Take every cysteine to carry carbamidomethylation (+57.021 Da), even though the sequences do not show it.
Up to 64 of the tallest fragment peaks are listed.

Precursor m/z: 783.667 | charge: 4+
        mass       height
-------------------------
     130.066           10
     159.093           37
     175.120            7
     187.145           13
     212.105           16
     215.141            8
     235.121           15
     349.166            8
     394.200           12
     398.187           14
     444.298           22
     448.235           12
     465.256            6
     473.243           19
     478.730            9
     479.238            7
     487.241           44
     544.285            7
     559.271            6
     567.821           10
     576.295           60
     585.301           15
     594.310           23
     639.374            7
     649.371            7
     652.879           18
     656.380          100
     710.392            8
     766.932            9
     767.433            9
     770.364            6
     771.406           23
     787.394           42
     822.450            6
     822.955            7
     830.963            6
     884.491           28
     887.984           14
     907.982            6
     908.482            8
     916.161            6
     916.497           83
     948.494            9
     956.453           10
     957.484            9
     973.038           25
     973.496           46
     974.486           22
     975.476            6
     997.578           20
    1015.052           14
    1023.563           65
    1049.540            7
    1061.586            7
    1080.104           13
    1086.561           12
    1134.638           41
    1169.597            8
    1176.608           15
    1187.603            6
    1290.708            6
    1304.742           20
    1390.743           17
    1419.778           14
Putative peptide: PHNVQPNWITLGNQLDGIHLLDPDVVAR
Chance of being right: 0.99
PTMs: none | Calculated monoisotopic mass: 3130.6312 Da | Explained intensity: 82% | Species: Homo sapiens | Order not shown by the fragments: P1-H2, P6-N7, G17-I18, P23-D24, V25-A27
Annotation: 159.09 (Imm-W) | 175.12 (y1) | 187.15 (internal-IT-CO) | 212.11 (internal-PN) | 215.14 (internal-IT) | 235.12 (b2) | 349.17 (b3) | 394.20 (b7²⁺) | 398.19 (internal-PNW) | 444.30 (y4) | 448.24 (b4) | 478.73 (b8-NH3²⁺) | 479.24 (internal-HNVQ) | 487.24 (b8²⁺) | 559.27 (b5-NH3) | 567.82 (y10²⁺) | 576.30 (b5) | 585.30 (b10-H2O²⁺) | 594.31 (b10²⁺) | 652.88 (y12²⁺) | 656.38 (y6) | 710.39 (y13²⁺) | 766.93 (y14²⁺) | 767.43 (y14²⁺ isotope) | 770.36 (b7-NH3) | 771.41 (y7) | 787.39 (b7) | 822.45 (y15-NH3²⁺) | 822.96 (y15-NH3²⁺ isotope) | 830.96 (y15²⁺) | 884.49 (y8) | 887.98 (y16²⁺) | 907.98 (y17-NH3²⁺) | 908.48 (y17-NH3²⁺ isotope) | 916.50 (y17²⁺) | 956.45 (b8-NH3) | 973.04 (y18²⁺) | 997.58 (y9) | 1015.05 (y19-NH3²⁺) | 1023.56 (y19²⁺) | 1080.10 (y20²⁺) | 1086.56 (b9) | 1134.64 (y10) | 1169.60 (b10-H2O) | 1187.60 (b10) | 1304.74 (y12) | 1419.78 (y13)

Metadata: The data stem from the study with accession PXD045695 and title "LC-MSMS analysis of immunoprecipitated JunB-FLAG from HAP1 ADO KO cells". organism=Homo sapiens. The proteins underwent trypsin digestion. MS instrument: Orbitrap Eclipse | fragmentation: HCD.